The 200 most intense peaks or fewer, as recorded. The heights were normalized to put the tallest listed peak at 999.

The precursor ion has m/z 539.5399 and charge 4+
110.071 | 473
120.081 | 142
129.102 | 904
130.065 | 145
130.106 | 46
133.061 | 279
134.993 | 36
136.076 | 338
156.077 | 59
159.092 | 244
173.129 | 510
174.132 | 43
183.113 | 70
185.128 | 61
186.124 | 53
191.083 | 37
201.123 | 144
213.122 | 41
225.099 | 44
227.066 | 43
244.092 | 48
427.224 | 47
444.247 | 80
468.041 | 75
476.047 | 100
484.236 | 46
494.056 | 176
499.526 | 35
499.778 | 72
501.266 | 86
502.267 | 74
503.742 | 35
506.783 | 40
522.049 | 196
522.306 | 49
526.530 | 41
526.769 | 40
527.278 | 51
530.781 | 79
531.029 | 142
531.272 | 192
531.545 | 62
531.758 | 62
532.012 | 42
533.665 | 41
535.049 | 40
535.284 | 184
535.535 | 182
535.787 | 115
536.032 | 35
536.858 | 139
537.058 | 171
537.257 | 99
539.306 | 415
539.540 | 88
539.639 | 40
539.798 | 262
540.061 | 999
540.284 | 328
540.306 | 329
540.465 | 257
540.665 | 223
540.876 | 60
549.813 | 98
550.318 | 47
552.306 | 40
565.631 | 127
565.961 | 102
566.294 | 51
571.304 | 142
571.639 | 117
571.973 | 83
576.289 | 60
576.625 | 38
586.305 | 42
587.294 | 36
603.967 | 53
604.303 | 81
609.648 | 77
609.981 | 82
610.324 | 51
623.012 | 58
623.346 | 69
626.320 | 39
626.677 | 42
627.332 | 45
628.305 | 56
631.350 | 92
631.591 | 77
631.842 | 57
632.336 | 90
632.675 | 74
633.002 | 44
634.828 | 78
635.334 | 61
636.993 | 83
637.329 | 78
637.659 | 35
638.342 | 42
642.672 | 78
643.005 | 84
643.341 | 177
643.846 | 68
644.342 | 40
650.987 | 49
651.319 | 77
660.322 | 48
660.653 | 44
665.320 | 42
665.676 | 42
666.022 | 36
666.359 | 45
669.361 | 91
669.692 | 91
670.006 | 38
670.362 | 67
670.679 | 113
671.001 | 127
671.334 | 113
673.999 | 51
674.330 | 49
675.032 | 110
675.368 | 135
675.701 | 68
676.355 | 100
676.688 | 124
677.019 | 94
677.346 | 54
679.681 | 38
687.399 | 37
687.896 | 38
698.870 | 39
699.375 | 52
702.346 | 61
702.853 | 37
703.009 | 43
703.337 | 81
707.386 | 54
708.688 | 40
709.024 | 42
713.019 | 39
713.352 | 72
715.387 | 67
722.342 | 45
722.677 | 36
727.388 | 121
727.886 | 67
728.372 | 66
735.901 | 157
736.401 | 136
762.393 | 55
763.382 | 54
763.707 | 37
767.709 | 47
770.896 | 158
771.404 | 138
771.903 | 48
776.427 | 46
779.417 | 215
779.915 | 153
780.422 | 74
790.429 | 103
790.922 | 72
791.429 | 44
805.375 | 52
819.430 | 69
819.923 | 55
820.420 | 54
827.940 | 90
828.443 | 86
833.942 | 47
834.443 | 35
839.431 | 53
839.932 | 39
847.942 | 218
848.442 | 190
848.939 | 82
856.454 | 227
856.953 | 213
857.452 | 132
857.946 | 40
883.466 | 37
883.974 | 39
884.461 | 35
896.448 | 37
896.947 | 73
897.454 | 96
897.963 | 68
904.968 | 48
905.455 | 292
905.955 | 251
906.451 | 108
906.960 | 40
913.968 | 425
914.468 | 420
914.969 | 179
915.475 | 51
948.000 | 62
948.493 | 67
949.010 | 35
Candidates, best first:
- KTVDGPSGKLWRDGRGALQN [confident, 99%]
Precursor error: +0.5 ppm
Intensity explained: 37%
Bonds covered: 11 of 19
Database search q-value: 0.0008
From protein: Glyceraldehyde-3-phosphate dehydrogenase (GAPDH, P04406)
Organism: Homo sapiens
Residues the ladder does not order: L10-D13, G14-Q19
Peak assignments: y1 at 133.061, y7 at 715.387, y11++ at 643.341, y12++ at 707.386, y13++ at 735.901, y14++ at 779.417, y15++ at 827.940, y16++ at 856.454, y16+++ at 571.304, y17++ at 913.968, y17+++ at 609.648, y18+++ at 642.672, y19+++ at 676.355, b4 at 444.247, b5 at 501.266, b19+++ at 675.032, y2-NH3 at 244.092, y11-NH3++ at 634.828, y12-NH3++ at 698.870, y13-NH3++ at 727.388, y14-NH3++ at 770.896, y15-NH3++ at 819.430, y16-NH3++ at 847.942, y17-H2O++ at 904.968, y17-NH3++ at 905.455, b2-NH3 at 213.122, b4-NH3 at 427.224, b5-NH3 at 484.236, prec-NH3++++ at 535.284, prec++++ at 539.540, W immonium at 159.092, prec-NH3++++ M+1 at 535.535, prec-NH3++++ M+2 at 535.787, y16+++ M+1 at 571.639, y16+++ M+2 at 571.973, y17+++ M+1 at 609.981, y11-NH3++ M+1 at 635.334, y18+++ M+1 at 643.005, y11++ M+1 at 643.846, y11++ M+2 at 644.342, b19+++ M+1 at 675.368, b19+++ M+2 at 675.701, y19+++ M+1 at 676.688, y19+++ M+2 at 677.019, y12-NH3++ M+1 at 699.375, y13-NH3++ M+1 at 727.886, y13++ M+1 at 736.401, y14-NH3++ M+1 at 771.404, y14-NH3++ M+2 at 771.903, y14++ M+1 at 779.915, y14++ M+2 at 780.422, y15++ M+1 at 828.443, y16-NH3++ M+1 at 848.442, y16-NH3++ M+2 at 848.939, y16++ M+1 at 856.953, y16++ M+2 at 857.452, y16++ M+3 at 857.946, y17-NH3++ M+1 at 905.955, y17-NH3++ M+2 at 906.451, y17-NH3++ M+3 at 906.960, y17++ M+1 at 914.468, y17++ M+2 at 914.969, y17++ M+3 at 915.475

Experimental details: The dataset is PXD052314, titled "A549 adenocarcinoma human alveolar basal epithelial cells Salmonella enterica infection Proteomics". Species in the dataset: Escherichia coli and Homo sapiens. Conditions of this sample: strain: A549; material: cells. The peptides were analyzed without enzymatic digestion. The measurements used Orbitrap Exploris 480 as the mass spectrometer and HCD for fragmentation.